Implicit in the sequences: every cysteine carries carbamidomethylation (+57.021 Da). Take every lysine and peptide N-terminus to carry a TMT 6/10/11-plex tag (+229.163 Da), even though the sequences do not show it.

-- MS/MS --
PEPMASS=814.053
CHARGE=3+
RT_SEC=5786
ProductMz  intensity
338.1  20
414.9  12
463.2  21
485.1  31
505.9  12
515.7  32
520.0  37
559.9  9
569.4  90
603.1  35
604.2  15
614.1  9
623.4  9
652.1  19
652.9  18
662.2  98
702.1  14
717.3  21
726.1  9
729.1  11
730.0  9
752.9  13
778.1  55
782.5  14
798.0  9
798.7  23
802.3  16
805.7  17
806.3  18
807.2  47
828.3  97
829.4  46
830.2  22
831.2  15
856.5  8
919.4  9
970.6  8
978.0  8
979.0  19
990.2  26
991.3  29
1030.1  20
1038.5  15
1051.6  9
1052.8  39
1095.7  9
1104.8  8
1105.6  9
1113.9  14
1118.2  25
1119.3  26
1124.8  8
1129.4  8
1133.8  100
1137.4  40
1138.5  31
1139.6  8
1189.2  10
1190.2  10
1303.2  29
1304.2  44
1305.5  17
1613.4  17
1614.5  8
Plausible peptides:
1) DSGNPQPLVNAQCTDEFYR	99%
Modified residues: only the fixed ones
Elemental formula: C101[13C]4H159N28[15N]O36S
Intensity explained: 58%
Cleavages seen: 14 of 18
Protein match: Transient receptor potential cation channel subfamily V member 2 (Trpv2, Q9WTR1)
Protein's organism: Mus musculus
Neutral mass: 2439.137 Da
Ion assignments:
338.1 y2
463.2 b7^2
485.1 y3
569.4 b9^2
603.1 b4
604.2 b4 M+1
614.1 y4
652.1 y10^2
662.2 b11^2
702.1 y11^2
726.1 b12^2
729.1 y5
798.0 y13-H2O^2
805.7 b13^2
807.2 y13^2
828.3 b6
829.4 b6 M+1
830.2 y6
831.2 y6 M+1
856.5 b14^2
919.4 y15^2
990.2 y7
1038.5 b8
1118.2 y8
1133.8 b18^2
1137.4 b9
1138.5 b9 M+1
1189.2 y9

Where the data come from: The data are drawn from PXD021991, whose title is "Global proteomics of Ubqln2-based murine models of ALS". The study's record names Homo sapiens and Mus musculus. Sample details: material: hippocampus; tmt channels: Ubqln2 knockout and wild type littermates mixed; method: TMT10-plex SPS-MS3, Orbitrap Fusion; fraction: 7. Protease for the digest: trypsin. The technique used to fragment the peptides was CID. Expect fragment mass errors of up to 0.5 m/z.